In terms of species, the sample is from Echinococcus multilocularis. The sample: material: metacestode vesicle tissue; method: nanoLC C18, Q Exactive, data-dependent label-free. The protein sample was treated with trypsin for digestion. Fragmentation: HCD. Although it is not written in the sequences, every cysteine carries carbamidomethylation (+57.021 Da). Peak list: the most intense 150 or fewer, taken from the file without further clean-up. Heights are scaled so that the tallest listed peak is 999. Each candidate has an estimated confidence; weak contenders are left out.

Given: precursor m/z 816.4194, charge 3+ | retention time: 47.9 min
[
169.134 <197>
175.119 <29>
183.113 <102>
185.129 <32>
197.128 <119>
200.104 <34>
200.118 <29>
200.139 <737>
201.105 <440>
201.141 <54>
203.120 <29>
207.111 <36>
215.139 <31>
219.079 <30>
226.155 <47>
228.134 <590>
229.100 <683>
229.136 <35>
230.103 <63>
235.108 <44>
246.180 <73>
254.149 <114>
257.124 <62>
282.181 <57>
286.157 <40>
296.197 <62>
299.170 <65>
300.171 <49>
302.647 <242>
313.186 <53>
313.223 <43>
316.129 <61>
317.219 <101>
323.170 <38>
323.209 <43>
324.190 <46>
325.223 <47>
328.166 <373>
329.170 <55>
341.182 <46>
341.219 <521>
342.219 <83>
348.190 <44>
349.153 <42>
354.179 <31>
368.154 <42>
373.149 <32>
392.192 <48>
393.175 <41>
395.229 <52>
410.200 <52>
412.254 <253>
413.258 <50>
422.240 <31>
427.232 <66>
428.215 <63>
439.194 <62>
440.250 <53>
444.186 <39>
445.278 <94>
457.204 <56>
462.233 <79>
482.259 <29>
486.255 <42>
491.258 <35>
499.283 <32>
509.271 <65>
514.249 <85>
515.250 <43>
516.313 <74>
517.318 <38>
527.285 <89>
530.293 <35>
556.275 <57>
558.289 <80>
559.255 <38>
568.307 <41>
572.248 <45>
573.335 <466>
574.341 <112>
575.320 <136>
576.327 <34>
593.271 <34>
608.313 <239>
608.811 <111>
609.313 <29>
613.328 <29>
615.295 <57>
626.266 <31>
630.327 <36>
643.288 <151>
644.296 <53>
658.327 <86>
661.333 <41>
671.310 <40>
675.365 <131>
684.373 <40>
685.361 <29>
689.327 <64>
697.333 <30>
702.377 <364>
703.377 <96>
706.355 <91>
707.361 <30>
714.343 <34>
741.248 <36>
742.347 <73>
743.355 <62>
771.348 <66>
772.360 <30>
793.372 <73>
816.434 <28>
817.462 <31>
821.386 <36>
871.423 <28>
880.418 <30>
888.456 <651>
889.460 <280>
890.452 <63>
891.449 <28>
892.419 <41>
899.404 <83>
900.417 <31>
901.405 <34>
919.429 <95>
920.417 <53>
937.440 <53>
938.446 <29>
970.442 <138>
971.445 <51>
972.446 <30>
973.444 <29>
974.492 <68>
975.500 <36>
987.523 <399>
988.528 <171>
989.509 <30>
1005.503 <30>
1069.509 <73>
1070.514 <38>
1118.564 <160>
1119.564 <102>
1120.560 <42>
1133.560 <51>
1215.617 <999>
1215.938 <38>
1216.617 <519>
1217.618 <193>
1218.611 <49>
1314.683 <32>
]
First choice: NLIAYMSSGPVVPMVWEGAQAVK
ID confidence: secure, 99%
Modifications: none
Molecular formula: C111H175N27O31S2
Bond coverage: 18 of 22
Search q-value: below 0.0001
Source protein: nucleoside-diphosphate kinase (EmuJ_001117000, A0A068YML6)
Precursor neutral mass: 2446.236 Da
What each peak is:
ion	m/z
y11	1215.62
a2	200.14
int. PM	229.10
y8	888.46
b2	228.13
b3	341.22
y11 isotope	1216.62
y6	573.34
int. PM-CO	201.11
y9	987.52
int. VPM	328.17
y7	702.38
y8 isotope	889.46
b4	412.25
y11++	608.31
int. PV-CO	169.13
y11 2nd isotope	1217.62
y9 isotope	988.53
y10	1118.56
int. PMVWE	643.29
b5	575.32
int. PV	197.13
int. GPV	254.15
y6 isotope	574.34
y11++ isotope	608.81
y10 isotope	1119.56
y3	317.22
y7 isotope	703.38
b9-H2O	919.43
y4	445.28
b6	706.36
int. PMVW	514.25
b3 isotope	342.22
b5-NH3	558.29
y5	516.31
y2	246.18
int. QAV	299.17
b6-NH3	689.33
int. PM isotope	230.10
int. PVV	296.20
int. GAQ	257.12
int. WE	316.13
int. VPM isotope	329.17
a2 isotope	201.14
int. PMVWE isotope	644.30
b9-NH3	920.42
b9	937.44
b4-NH3	395.23
b11	1133.56
b4 isotope	413.26
y11 3rd isotope	1218.61
int. SGPV	341.18
b3-NH3	324.19
int. AY	235.11
int. IAY	348.19
b3-H2O	323.21
a3	313.22
int. PMVW isotope	515.25
y10 2nd isotope	1120.56
y7-H2O	684.37
int. VW	286.16
int. WEGA	444.19
y5 isotope	517.32
int. AY-CO	207.11
b2 isotope	229.14
int. AQ	200.10
b5 isotope	576.33
int. IA	185.13
y12	1314.68
int. WEG	373.15
y5-NH3	499.28
b6 isotope	707.36
b8	880.42
int. MS	219.08
b9 isotope	938.45
y11++ 2nd isotope	609.31
y8-NH3	871.42